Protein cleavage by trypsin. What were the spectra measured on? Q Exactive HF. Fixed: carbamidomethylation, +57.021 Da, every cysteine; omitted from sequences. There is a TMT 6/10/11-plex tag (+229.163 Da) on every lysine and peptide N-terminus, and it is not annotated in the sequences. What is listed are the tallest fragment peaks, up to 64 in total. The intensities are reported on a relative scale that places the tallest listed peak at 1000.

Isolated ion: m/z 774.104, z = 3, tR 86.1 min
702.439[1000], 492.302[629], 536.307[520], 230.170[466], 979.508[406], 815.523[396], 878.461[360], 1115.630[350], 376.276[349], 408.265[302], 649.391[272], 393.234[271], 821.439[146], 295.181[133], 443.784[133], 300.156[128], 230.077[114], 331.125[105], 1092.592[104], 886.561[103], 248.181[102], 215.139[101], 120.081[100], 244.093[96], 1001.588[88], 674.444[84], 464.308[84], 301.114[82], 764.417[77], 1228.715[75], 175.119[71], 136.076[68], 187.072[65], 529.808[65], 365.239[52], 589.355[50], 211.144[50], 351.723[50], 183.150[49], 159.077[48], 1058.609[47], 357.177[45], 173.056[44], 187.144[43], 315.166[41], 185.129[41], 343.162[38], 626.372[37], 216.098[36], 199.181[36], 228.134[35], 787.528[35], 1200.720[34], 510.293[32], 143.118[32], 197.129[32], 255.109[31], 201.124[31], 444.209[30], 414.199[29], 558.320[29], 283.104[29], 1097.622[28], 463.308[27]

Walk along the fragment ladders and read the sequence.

With a charge of 3+, the precursor at m/z 774.104 amounts to 2319.290 Da as a neutral molecule.

The y ladder begins at 19.018 (water plus a proton) and is read from the C-terminus:
y1 376.276: +357.258 = K(+229.16)
y2 536.307: +160.031 = C(+57.02)
y3 649.391: +113.084 = L/I
y4 764.417: +115.026 = D
y5 821.439: +57.022 = G
y6 878.461: +57.022 = G
y7 979.508: +101.047 = T
y8 1092.592: +113.084 = L/I
Going from the last y ion to the whole peptide (MH+): 1227.71 = a gap of unknown composition

b series, read from the N-terminus, beginning at a proton (1.007):
b1 393.234: +392.227 = Y with the terminal +229.16
b2 492.302: +99.068 = V
b3 589.355: +97.053 = P
b4 702.439: +113.084 = L/I
b5 815.523: +113.084 = L/I
b6 886.561: +71.038 = A
b7 1001.588: +115.027 = D
b8 1058.609: +57.021 = G
b9 1115.630: +57.021 = G
b10 1228.715: +113.085 = L/I

The peptide matched here is YVPIIADGGLITGGDICK; its mass is calculated as 2319.291 Da. The masses do not tell L from I, so that choice is not read from the ladders.

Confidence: very high, 99%
Peak identities: {"imm(Y)": 136.076, "internal TG": 159.077, "internal DG": 173.056, "internal PI-CO": 183.150, "internal IA": 185.129, "internal AD": 187.072, "internal IT-CO": 187.144, "internal VP": 197.129, "internal PI": 211.144, "internal IT": 215.139, "internal TGG": 216.098, "internal GGL": 228.134, "internal DGG": 230.077, "whole tag": 230.170, "internal ADG": 244.093, "internal IAD": 300.156, "internal ADGG": 301.114, "internal TGGD": 331.125, "internal DGGL": 343.162, "internal IADG": 357.177, "a1": 365.239, "y1": 376.276, "b1": 393.234, "a2": 464.308, "b2": 492.302, "internal PIIAD": 510.293, "y2": 536.307, "b3": 589.355, "y3": 649.391, "a4": 674.444, "b4": 702.439, "y4": 764.417, "a5": 787.528, "b5": 815.523, "y5": 821.439, "y6": 878.461, "b6": 886.561, "y7": 979.508, "b7": 1001.588, "b8": 1058.609, "y8": 1092.592, "b9-H2O": 1097.622, "b9": 1115.630, "a10": 1200.720, "b10": 1228.715}